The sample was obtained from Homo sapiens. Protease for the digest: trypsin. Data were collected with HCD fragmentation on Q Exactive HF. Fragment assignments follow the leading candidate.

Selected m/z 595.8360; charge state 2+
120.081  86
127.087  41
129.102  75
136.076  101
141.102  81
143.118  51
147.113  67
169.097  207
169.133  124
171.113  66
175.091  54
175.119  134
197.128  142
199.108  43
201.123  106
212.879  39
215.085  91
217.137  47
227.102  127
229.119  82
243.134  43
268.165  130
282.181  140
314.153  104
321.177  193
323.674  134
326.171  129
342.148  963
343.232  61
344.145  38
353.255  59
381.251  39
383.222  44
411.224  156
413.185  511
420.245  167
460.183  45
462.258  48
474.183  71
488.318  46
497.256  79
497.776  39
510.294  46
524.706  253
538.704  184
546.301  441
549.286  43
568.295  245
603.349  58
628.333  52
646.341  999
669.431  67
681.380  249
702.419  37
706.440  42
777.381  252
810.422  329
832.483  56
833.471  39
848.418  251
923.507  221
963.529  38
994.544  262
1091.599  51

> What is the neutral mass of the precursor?
Subtract 1.00728 from the m/z and multiply the result by 2: 1189.657 Da.

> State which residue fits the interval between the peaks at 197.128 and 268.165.
The gap equals 71.037 and corresponds to alanine (A), which has a residue mass of 71.037.

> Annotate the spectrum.
  175.119 y1 +R
  497.256 y4 +NAH
  568.295 y5 +A
  681.380 y6 +I
  810.422 y7 +E
  923.507 y8 +L
  462.258 y8++
  994.544 y9 +A
  497.776 y9++
  1091.599 y10 +P
  546.301 y10++
  197.128 b2 +VP
  268.165 b3 +A
  381.251 b4 +L
  510.294 b5 +E
  169.133 a2
  353.255 a4
  282.181 int. PAL
  411.224 int. PALE

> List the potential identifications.
VPALEIANAHR
Probability: 0.99
Other possibilities: none close